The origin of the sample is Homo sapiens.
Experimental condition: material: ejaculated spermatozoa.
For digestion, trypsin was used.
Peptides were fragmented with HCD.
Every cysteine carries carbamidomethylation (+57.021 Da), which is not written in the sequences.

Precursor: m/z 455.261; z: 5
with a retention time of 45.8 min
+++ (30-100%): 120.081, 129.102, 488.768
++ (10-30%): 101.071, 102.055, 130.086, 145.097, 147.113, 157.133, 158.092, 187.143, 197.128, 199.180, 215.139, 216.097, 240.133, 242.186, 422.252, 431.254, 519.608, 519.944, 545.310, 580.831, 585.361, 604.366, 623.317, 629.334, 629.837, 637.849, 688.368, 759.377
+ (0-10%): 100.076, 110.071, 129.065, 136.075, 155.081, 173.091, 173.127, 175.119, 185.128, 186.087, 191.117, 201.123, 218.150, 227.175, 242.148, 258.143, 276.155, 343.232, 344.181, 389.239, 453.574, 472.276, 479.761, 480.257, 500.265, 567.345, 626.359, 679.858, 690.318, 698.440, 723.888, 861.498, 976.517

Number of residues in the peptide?
Number of residues: 20.

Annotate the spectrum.
ion	m/z
y1 +K	147.113
y2 +E	276.155
y3 +L	389.239
y5 +SK	604.366
y7 +EK	861.498
y7(2+)	431.254
y8 +D	976.517
y8(2+)	488.768
y9(2+) +L	545.310
y10(2+) +A	580.831
y11(2+) +N	637.849
y12(2+) +T	688.368
y13(2+) +A	723.888
b2 +LK	242.186
b3 +T	343.232
b5 +IE	585.361
b6 +I	698.440
y1-H2O	129.102
y1-NH3	130.086
y2-H2O	258.143
y7-H2O(2+)	422.252
y8-H2O(2+)	479.761
y8-NH3(2+)	480.257
y11-NH3(2+)	629.334
y12-NH3(2+)	679.858
b5-H2O	567.345
int AT-CO	145.097
int AT-H2O	155.081
int AL-CO	157.133
int NA-CO	158.092
int AT	173.091
int AL	185.128
int NA	186.087
int TI-CO	187.143
int TI-H2O	197.128
int TI	215.139
int TN	216.097
int IQ	242.148
int TIE	344.181
int KTIE	472.276
imm(Q)	101.071
imm(E)	102.055
y11-NH3(2+) M+1	629.837

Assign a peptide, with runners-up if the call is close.
LKTIEIQATNALDEKSKLEK
How sure: 0.99
Alternatives: none

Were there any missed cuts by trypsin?
No cut occurred after K2, K15 and K17, so the count is 3.

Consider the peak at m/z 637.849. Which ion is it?
The identity of the m/z 637.849 peak is y11(2+): the last 11 residues (NALDEKSKLEK), charge 2+.

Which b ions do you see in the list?
b2, b3, b5 and b6.